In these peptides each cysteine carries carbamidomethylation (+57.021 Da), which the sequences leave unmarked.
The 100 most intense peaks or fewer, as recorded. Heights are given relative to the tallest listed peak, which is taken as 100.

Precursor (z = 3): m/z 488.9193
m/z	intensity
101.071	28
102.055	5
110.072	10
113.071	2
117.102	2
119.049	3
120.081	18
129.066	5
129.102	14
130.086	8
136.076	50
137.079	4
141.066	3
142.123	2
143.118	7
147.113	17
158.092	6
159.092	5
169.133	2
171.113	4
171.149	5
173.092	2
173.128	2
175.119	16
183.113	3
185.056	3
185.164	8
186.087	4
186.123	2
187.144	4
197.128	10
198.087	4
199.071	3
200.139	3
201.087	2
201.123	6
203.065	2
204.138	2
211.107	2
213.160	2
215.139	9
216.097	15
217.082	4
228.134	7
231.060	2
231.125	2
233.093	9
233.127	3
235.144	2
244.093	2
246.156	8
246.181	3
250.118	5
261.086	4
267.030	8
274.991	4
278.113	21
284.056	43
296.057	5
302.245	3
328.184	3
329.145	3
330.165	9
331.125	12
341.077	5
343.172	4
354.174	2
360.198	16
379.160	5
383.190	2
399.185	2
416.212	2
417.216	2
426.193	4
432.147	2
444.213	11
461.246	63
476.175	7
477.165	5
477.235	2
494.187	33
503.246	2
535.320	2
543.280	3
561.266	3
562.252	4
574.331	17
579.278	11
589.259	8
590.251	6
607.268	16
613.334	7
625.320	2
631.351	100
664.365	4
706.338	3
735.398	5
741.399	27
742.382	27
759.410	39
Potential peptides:
1. YNTDIVQGLTNAR, probability 0.99
Mods: none
Error: -0.5 ppm
Protein match: Sodium/potassium-transporting ATPase subunit alpha (atp1a3a, Q6P271)
Position in protein: 55-67
Precursor neutral mass: 1463.736 Da
Peaks accounted for:
101.071	Imm-Q
136.076	Imm-Y
137.079	Imm-Y isotope
143.118	GL-CO internal
158.092	y1-NH3
171.113	GL internal
175.119	y1
185.164	IV-CO internal
186.087	QG internal
187.144	LT-CO internal
197.128	LT-H2O internal
198.087	NT-H2O internal
199.071	TD-H2O internal
200.139	VQ-CO internal
213.160	IV internal
215.139	LT internal
216.097	NT internal
217.082	TD internal
228.134	VQ internal
231.125	y4(2+)
246.156	y2
250.118	a2
261.086	b2-NH3
278.113	b2
328.184	DIV internal
330.165	TDI internal
331.125	NTD internal
343.172	y3-NH3
360.198	y3
379.160	b3
461.246	y4
476.175	b4-H2O
477.165	b4-NH3
494.187	b4
574.331	y5
579.278	a5
589.259	b5-H2O
590.251	b5-NH3
607.268	b5
613.334	y6-H2O
631.351	y6
706.338	b6
741.399	y7-H2O
742.382	y7-NH3
759.410	y7

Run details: The material is from Danio rerio. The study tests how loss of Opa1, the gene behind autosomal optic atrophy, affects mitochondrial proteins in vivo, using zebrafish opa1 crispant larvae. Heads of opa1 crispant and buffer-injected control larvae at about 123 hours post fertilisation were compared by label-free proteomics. The sample: material: larval heads. The digesting enzyme was trypsin. Tandem mass spectra were obtained on Q Exactive. Fragments with a clear isotope pattern were recalculated as singly charged ions.